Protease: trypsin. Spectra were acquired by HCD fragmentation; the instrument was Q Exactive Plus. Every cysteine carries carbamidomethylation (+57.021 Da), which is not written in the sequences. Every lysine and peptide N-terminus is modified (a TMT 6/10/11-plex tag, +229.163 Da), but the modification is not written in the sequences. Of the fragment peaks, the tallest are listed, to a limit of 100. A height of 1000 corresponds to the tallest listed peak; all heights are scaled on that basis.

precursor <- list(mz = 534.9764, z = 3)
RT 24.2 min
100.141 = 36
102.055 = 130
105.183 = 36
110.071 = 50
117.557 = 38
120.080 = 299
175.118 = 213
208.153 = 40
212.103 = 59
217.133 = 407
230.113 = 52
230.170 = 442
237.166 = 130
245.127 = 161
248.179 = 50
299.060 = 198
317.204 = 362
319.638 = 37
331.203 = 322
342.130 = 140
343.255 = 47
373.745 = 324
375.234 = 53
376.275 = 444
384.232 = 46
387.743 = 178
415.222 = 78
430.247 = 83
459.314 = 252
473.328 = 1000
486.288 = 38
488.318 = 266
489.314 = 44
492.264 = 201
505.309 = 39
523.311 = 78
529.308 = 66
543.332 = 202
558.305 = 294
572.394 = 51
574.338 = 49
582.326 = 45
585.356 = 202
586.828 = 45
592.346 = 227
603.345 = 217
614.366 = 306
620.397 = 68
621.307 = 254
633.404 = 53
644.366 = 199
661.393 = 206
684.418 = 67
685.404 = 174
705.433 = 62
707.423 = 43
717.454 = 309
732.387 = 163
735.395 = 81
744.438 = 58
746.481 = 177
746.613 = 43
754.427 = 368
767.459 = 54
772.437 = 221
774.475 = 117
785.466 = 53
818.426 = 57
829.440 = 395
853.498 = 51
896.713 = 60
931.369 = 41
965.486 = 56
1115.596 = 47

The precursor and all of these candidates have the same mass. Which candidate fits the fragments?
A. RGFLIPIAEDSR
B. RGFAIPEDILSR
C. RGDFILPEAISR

Choose B, RGFAIPEDILSR.

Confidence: 0.99
Peak annotations: 175.118 is y1 +R | 375.234 is y3 +LS | 488.318 is y4 +I | 603.345 is y5 +D | 732.387 is y6 +E | 829.440 is y7 +P | 415.222 is y7 2+ | 661.393 is b4 | 331.203 is b4 2+ | 774.475 is b5 +I | 387.743 is b5 2+ | 1115.596 is b8 +PED | 558.305 is b8 2+ | 245.127 is y2-NH3 | 644.366 is b4-NH3 | 633.404 is a4 | 746.481 is a5 | 342.130 is internal PED | 102.055 is imm. E | 120.080 is imm. F | 230.170 is whole tag